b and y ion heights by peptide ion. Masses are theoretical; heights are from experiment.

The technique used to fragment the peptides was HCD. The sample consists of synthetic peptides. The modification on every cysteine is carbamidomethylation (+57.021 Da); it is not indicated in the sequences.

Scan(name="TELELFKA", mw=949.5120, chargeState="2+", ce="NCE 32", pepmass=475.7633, peaks=[(218.1499, 510, "y2"), (231.0975, 1000, "b2"), (344.1816, 100, "b3"), (360.7182, 10, "y6++"), (365.2183, 330, "y3"), (473.2242, 90, "b4"), (478.3024, 280, "y4"), (586.3083, 20, "b5"), (607.3450, 340, "y5"), (720.4291, 750, "y6"), (849.4716, 120, "y7")])

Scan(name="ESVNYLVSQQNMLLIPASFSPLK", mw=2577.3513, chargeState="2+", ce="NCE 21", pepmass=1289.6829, peaks=[(357.2496, 40, "y3"), (444.2816, 40, "y4"), (591.3501, 10, "y5"), (593.2566, 20, "b5"), (678.3821, 30, "y6"), (706.3406, 30, "b6"), (805.4091, 60, "b7"), (846.4720, 1000, "y8"), (892.4411, 20, "b8"), (959.5560, 170, "y9"), (1020.4996, 20, "b9"), (1072.6401, 90, "y10"), (1148.5582, 30, "b10"), (1185.7241, 50, "y11"), (1262.6012, 20, "b11"), (1316.7646, 20, "y12"), (1393.6416, 40, "b12"), (1430.8076, 50, "y13"), (1506.7257, 40, "b13"), (1558.8662, 50, "y14"), (1619.8098, 80, "b14"), (1686.9247, 30, "y15"), (1732.8938, 190, "b15"), (1773.9568, 130, "y16"), (1873.0251, 30, "y17"), (1986.1093, 20, "y18")])

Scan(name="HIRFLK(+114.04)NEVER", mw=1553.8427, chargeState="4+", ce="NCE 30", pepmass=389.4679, peaks=[(175.1190, 430, "y1"), (204.1293, 40, "b3++"), (251.1503, 90, "b2"), (277.6635, 40, "b4++"), (303.8521, 40, "b6+++"), (304.1616, 1000, "y2"), (334.2056, 110, "b5++"), (403.2299, 710, "y3"), (407.2514, 30, "b3"), (455.2745, 210, "b6++"), (512.2960, 80, "b7++"), (532.2725, 160, "y4"), (554.3198, 60, "b4"), (576.8173, 50, "b8++"), (646.3155, 110, "y5"), (667.4039, 100, "b5")])

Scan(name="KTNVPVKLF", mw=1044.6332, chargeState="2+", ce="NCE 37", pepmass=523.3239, peaks=[(166.0863, 440, "y1"), (230.1499, 160, "b2"), (279.1703, 560, "y2"), (344.1928, 120, "b3"), (407.2653, 600, "y3"), (440.7844, 200, "b8++"), (443.2613, 840, "b4"), (540.3140, 240, "b5"), (603.3865, 680, "y5"), (639.3824, 1000, "b6"), (702.4549, 80, "y6"), (767.4774, 480, "b7"), (816.4978, 40, "y7"), (880.5615, 40, "b8"), (917.5455, 120, "y8")])

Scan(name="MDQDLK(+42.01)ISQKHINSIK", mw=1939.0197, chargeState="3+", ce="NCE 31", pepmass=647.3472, peaks=[(147.1128, 150, "y1"), (247.0747, 270, "b2"), (260.1969, 20, "y2"), (347.2289, 70, "y3"), (375.1333, 80, "b3"), (461.2718, 170, "y4"), (490.1602, 70, "b4"), (527.8038, 210, "y9++"), (574.3559, 90, "y5"), (584.3458, 230, "y10++"), (669.3986, 450, "y11++"), (711.4148, 230, "y6"), (725.9407, 470, "y12++"), (783.4541, 720, "y13++"), (840.9223, 30, "b14++"), (847.4834, 510, "y14++"), (904.9969, 1000, "y15++"), (967.5684, 30, "y8"), (1054.6003, 310, "y9"), (1167.6844, 210, "y10"), (1337.7899, 30, "y11")])

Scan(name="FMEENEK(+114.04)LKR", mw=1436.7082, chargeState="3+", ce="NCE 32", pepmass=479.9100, peaks=[(175.1190, 390, "y1"), (279.1162, 100, "b2"), (303.2139, 240, "y2"), (329.7216, 40, "y4++"), (394.2429, 60, "y5++"), (408.1588, 20, "b3"), (416.2980, 260, "y3"), (451.2643, 320, "y6++"), (515.7856, 280, "y7++"), (580.3069, 1000, "y8++"), (645.8271, 730, "y9++"), (658.4359, 260, "y4"), (787.4785, 160, "y5"), (901.5214, 280, "y6"), (1030.5640, 170, "y7"), (1159.6066, 40, "y8")])

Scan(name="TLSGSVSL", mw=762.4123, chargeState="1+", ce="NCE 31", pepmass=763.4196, peaks=[(215.1390, 1000, "b2"), (219.1339, 758, "y2"), (302.1711, 308, "b3"), (318.2024, 176, "y3"), (359.1925, 176, "b4"), (446.2245, 406, "b5"), (545.2930, 198, "b6"), (549.2878, 154, "y6"), (632.3250, 132, "b7")])

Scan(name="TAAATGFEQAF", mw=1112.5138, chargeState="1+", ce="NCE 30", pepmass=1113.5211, peaks=[(166.0863, 667, "y1"), (173.0921, 815, "b2"), (244.1292, 1000, "b3"), (315.1663, 889, "b4"), (365.1819, 463, "y3"), (416.2140, 759, "b5"), (473.2354, 519, "b6"), (620.3038, 926, "b7"), (749.3464, 871, "b8"), (877.4050, 574, "b9")])